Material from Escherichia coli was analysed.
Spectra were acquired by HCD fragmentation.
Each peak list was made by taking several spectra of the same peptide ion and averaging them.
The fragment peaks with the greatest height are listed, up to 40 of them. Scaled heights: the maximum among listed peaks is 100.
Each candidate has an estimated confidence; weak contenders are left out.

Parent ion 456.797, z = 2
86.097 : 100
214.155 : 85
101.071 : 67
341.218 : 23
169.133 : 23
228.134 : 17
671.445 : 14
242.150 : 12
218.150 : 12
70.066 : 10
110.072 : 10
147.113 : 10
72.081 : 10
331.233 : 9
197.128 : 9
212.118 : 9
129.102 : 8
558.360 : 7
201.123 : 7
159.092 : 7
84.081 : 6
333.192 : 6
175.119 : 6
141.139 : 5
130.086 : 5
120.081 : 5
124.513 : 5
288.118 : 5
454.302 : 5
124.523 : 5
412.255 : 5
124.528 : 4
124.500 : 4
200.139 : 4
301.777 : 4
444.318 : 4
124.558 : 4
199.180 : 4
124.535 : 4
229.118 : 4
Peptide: (+57.02)-ALLNLLAK (very high)
Mods: carbamidomethylation on the N-terminus
Elemental formula: C42H77N11O11
Share of listed intensity explained: 74%
Cleavages seen: 6 of 7
Matched peaks:
84.081: imm. K-NH3
86.097: imm. L/I
101.071: a1
129.102: y1-H2O
130.086: y1-NH3
147.113: y1
200.139: y2-H2O
201.123: y2-NH3
214.155: a2
218.150: y2
228.134: LN internal
242.150: b2
331.233: y3
341.218: LLN internal
412.255: NLLA internal
444.318: y4
454.302: LLNL internal
558.360: y5
671.445: y6